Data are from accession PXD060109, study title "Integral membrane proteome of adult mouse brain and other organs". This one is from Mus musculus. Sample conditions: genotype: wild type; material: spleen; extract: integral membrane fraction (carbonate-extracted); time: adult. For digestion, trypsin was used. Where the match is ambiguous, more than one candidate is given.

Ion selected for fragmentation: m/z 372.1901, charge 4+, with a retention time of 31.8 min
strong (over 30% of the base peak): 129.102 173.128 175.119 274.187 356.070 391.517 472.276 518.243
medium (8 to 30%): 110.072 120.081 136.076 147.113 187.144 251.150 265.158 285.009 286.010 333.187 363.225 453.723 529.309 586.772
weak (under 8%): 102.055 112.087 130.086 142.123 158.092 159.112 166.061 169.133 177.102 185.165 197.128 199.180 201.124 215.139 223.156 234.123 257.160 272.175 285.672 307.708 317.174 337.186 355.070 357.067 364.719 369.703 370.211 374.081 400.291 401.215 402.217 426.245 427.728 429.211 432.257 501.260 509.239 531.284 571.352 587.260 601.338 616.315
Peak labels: 175.119 -> y1, 317.174 -> y5^2+, 453.723 -> y8^2+, 518.243 -> y9^2+, 586.772 -> y10^2+, 391.517 -> y10^3+, 429.211 -> y11^3+, 201.124 -> b2, 158.092 -> y1-NH3, 616.315 -> y5-NH3, 509.239 -> y9-H2O^2+, 173.128 -> a2, 102.055 -> imm. E, 110.072 -> imm. H, 112.087 -> imm. R-NH3
Peptide candidates:
1. SLLHEGSESTNRR (99%)
Chemical formula: C59H100N22O23 | Precursor error: -1.3 ppm | Share of listed intensity explained: 27% | Bond coverage: 6 of 12 | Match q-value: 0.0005 | Protein match: Phosphatidylinositol 3,4,5-trisphosphate 5-phosphatase 1 (Inpp5d, Q9ES52) | Position in protein: 284-296 | Organism: Mus musculus | Measured neutral mass: 1484.731 Da | Residues the ladder does not order: S1-L2, G6-E8, S9-R12